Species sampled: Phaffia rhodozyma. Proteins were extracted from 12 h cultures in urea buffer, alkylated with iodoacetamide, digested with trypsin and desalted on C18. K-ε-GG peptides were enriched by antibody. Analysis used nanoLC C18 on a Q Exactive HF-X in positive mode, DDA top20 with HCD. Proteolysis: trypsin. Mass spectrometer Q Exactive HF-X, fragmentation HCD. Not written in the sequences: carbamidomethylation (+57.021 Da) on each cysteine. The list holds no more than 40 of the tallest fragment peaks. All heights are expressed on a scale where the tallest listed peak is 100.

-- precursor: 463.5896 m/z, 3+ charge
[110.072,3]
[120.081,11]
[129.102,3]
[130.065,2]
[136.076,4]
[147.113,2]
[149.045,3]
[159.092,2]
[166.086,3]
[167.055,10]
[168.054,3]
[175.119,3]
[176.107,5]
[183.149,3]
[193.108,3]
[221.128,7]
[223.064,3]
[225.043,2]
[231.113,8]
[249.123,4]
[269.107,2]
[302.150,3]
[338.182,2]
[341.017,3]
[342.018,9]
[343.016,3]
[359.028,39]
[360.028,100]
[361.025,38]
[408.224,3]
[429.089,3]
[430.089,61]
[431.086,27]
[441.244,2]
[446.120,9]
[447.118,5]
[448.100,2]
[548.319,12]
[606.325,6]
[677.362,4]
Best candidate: ELDLQK(+114.04)PIYR
Certainty: 0.90
PTMs: a diglycine remnant of ubiquitin on K6
Theoretical neutral mass: 1387.7460 Da
Precursor mass error: +0.7 ppm
Bonds covered: 3 of 9
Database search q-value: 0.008
Order not fixed by the main ion series: E1-K6, P7-I8
Peak labels: y1 (175.119) | y2 (338.182) | y4 (548.319) | immonium Y (136.076)